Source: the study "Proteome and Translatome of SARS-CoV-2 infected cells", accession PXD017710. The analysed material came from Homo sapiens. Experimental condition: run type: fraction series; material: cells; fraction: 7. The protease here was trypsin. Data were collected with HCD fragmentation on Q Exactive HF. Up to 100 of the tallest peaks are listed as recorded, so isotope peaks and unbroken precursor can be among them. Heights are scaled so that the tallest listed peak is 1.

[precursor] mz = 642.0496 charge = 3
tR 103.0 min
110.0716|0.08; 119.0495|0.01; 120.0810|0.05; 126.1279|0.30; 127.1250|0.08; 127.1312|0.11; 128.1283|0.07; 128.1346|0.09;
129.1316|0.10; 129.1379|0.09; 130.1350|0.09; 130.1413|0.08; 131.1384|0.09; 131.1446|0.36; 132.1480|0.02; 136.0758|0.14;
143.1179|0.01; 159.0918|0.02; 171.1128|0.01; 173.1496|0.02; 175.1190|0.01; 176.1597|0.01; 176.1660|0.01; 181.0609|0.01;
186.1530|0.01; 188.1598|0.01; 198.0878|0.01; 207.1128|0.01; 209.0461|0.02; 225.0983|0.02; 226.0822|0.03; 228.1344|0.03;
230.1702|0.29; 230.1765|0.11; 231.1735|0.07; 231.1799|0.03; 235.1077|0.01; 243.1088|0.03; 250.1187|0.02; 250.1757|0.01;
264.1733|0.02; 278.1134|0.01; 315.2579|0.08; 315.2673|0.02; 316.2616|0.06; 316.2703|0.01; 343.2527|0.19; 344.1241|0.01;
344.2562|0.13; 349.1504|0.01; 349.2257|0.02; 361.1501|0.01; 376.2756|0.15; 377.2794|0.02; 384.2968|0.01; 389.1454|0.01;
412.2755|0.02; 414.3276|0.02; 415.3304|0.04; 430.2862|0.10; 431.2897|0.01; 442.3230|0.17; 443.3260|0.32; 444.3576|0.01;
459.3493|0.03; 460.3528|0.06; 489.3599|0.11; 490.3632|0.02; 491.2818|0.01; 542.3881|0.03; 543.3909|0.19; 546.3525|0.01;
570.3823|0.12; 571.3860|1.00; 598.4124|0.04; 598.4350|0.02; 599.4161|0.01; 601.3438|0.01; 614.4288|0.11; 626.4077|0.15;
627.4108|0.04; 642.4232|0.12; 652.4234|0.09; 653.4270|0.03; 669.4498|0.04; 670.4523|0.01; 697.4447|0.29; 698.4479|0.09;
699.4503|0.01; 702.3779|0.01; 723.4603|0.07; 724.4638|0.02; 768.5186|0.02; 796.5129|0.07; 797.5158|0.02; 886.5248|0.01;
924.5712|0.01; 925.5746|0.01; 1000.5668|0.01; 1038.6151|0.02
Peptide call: [TMT6plex]-LSPVAVQNYAYLK[TMT6plex]
Probability correct: 0.99
Mods: a TMT 6/10/11-plex tag on the N-terminus and a TMT 6/10/11-plex tag on K13 | Calculated mass: 1923.1235 Da | Precursor error: +1.8 ppm | Bond coverage: 11 of 12 | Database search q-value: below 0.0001 | Observed mass: 1923.127 Da
Annotation: y1 = 376.2756, y2 = 489.3599, y3 = 652.4234, y4 = 723.4603, y5 = 886.5248, y6 = 1000.5668, b1 = 343.2527, b2 = 430.2862, b4 = 626.4077, b5 = 697.4447, b6 = 796.5129, b7 = 924.5712, b8 = 1038.6151, b2-H2O = 412.2755, a1 = 315.2579, a4 = 598.4124, a5 = 669.4498, a6 = 768.5186, internal NYA = 349.1504, imm(Y) = 136.0758, cleaved tag = 230.1702, reporter ion = 126.1279, reporter ion = 127.1250, reporter ion = 127.1312, reporter ion = 128.1283, reporter ion = 128.1346, reporter ion = 129.1316, reporter ion = 129.1379, reporter ion = 130.1350, reporter ion = 130.1413, reporter ion = 131.1384, reporter ion = 131.1446, reporter ion+i = 132.1480, cleaved tag+i = 231.1735, y1+i = 377.2794, b2+i = 431.2897, y2+i = 490.3632, a4+i = 599.4161, b4+i = 627.4108, y3+i = 653.4270, a5+i = 670.4523, b5+i = 698.4479, b5+2i = 699.4503, y4+i = 724.4638, b6+i = 797.5158, b7+i = 925.5746